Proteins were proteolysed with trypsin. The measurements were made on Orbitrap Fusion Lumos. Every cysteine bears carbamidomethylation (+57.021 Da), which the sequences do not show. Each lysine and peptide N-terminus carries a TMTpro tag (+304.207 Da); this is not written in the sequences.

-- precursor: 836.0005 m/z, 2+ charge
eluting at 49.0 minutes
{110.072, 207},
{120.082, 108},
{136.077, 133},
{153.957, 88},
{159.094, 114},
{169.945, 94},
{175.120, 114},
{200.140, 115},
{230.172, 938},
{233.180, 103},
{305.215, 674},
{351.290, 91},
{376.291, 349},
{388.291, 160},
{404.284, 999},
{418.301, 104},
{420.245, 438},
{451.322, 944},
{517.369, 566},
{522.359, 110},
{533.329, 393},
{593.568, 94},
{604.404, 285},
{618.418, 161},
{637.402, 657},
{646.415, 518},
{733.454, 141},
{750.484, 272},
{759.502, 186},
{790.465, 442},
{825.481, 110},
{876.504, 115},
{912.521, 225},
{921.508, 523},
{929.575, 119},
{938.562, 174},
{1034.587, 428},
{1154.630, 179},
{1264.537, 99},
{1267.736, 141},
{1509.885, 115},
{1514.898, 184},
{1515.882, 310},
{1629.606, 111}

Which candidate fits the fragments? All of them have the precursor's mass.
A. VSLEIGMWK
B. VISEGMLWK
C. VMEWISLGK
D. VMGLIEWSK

B fits best.

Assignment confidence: high
Assigned peaks:
159.094,imm. W
305.215,tag ion
376.291,a1
404.284,b1
451.322,y1
517.369,b2
604.404,b3
637.402,y2
733.454,b4
750.484,y3
790.465,b5
921.508,b6
938.562,y5
1034.587,b7
1154.630,y7